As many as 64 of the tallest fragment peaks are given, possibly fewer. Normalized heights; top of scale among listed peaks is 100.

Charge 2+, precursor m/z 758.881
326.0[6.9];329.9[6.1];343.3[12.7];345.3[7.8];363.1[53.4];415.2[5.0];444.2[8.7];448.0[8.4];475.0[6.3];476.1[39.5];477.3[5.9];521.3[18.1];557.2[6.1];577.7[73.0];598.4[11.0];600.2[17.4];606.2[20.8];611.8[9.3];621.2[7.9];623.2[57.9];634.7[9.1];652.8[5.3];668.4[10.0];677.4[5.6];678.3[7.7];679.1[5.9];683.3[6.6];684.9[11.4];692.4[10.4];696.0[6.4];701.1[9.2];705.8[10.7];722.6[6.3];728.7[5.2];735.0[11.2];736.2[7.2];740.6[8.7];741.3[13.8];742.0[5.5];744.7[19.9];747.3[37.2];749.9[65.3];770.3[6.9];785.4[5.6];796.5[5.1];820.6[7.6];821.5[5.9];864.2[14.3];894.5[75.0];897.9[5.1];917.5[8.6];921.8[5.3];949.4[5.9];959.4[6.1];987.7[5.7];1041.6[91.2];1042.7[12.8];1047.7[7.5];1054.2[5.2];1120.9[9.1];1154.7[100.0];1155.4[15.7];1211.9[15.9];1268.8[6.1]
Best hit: (tmt)-LAGQ(deam)FFFIGGDD
ID confidence: highly likely
Formula: C69[13C]4H102N13[15N]O21 | Cleavages seen: 7 of 11 | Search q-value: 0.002 | Measured neutral mass: 1515.747 Da | Order not fixed by the main ion series: A2-Q4
Matched peaks:
- b1, 343.3
- y4-H2O, 345.3
- y4, 363.1
- y5, 476.1
- y5 iso1, 477.3
- b4, 600.2
- y6, 623.2
- b5, 747.3
- parent-H2O 2+, 749.9
- y7, 770.3
- b6, 894.5
- y8, 917.5
- b7, 1041.6
- b7 iso1, 1042.7
- b8, 1154.7
- b10, 1268.8

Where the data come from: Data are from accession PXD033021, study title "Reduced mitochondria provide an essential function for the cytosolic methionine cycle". The sample was taken from Paratrimastix pyriformis. Recorded for this sample: material: cells; tmt channels: differential centrifugation subcellular fractions (LOPIT). Digestion of the proteins employed trypsin. Spectra were recorded on Orbitrap Fusion using CID fragmentation. Expect fragment mass errors of up to 0.5 m/z.